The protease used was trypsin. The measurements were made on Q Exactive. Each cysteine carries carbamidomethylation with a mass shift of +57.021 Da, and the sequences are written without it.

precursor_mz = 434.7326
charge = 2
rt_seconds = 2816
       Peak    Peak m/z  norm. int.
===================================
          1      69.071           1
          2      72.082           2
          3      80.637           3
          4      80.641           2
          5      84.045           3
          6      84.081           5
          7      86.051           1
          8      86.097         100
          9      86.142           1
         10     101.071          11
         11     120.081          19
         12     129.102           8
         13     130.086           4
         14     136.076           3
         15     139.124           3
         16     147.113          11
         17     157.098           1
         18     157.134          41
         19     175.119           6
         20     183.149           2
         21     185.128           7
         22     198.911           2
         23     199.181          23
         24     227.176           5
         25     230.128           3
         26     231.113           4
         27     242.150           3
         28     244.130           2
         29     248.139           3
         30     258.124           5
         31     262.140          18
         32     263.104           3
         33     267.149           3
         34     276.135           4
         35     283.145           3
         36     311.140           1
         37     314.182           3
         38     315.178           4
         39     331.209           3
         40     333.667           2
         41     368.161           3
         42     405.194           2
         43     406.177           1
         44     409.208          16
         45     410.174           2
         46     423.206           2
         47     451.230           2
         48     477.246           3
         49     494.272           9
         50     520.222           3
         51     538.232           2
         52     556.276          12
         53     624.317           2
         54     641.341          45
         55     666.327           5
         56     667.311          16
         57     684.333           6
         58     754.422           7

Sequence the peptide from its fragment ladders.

The precursor sits at m/z 434.7326 with charge 2+, so the neutral mass is 867.451 Da.

We read the y series from the C-terminus, starting from water plus a proton (19.018):
y1 147.113: +128.095 = K
y2 262.140: +115.027 = D
y3 409.208: +147.068 = F
y4 556.276: +147.068 = F
y5 684.333: +128.057 = Q
The last y ion falls 184.12 short of MH+, which corresponds to a gap that may be A + L/I (this step gives no order)

What the steps support is [184.12 Da]QFFDK; they leave the rest open.

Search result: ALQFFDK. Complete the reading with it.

The gap of 184.12 is AL, calculated 184.121.
Its calculated mass is 867.449 Da, and the precursor gives 867.451.

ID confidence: 99%
Interpreted peaks: 84.045 Q-NH3 immonium, 84.081 K-NH3 immonium, 86.097 L/I immonium, 101.071 Q immonium, 120.081 F immonium, 129.102 y1-H2O, 130.086 y1-NH3, 147.113 y1, 157.134 a2, 185.128 b2, 242.150 int LQ, 244.130 y2-H2O, 248.139 int QF-CO, 262.140 y2, 263.104 int FD, 276.135 int QF, 333.667 y5-H2O²⁺, 409.208 y3, 410.174 int FFD, 423.206 int QFF, 538.232 int QFFD, 556.276 y4, 666.327 y5-H2O, 667.311 y5-NH3, 684.333 y5
Probable second peptide in the scan: IIFYGVR (2+), giving 175.119 y1, 227.176 b2, 331.209 y3, 494.272 y4, 641.341 y5, 754.422 y6